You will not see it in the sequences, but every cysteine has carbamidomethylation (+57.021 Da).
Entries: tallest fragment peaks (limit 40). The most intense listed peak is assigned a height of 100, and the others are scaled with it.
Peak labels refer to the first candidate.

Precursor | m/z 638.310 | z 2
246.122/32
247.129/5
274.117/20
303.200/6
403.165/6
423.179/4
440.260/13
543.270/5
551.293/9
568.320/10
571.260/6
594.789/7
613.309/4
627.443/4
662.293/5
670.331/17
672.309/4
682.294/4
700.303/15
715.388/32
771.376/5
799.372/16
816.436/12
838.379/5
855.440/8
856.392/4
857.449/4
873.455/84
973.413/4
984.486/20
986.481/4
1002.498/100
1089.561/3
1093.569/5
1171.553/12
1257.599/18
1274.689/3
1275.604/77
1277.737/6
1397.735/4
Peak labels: 303.200 [y3+ +VGK] | 440.260 [y4+ +H] | 568.320 [y5+ +Q] | 715.388 [y6+ +F] | 816.436 [y7+ +T] | 873.455 [y8+ +G] | 1002.498 [y9+ +E] | 594.789 [y10++ +W] | 274.117 [b2+ +SW] | 403.165 [b3+ +E] | 973.413 [b8+] | 551.293 [y5-NH3+] | 855.440 [y8-H2O+] | 984.486 [y9-H2O+] | 1171.553 [y10-NH3+] | 246.122 [a2+] | 1275.604 [p+]
Leading candidate: SWEGTFQHVGK [99%]
Modifications: none
Formula: C58H82N16O17
Calculated monoisotopic mass: 1274.6044 Da
Backbone bonds with an ion: 8 of 10
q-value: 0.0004
Source protein: Elongation factor 1-gamma (Eef1g, Q9D8N0)
Residues: 418-428
Protein's organism: Mus musculus

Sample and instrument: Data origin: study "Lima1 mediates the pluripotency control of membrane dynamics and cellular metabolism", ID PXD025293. Derived from Mus musculus. Experimental condition: treatment: proximity-dependent biotinylation of Lima1 interactors; extract: anti-biotin antibody enrichment of biotinylated peptides. The proteins had been digested by trypsin. Measurements were performed with timsTOF Pro as the instrument. Processing: isotope clusters collapsed and converted to charge 1; other peaks left as measured.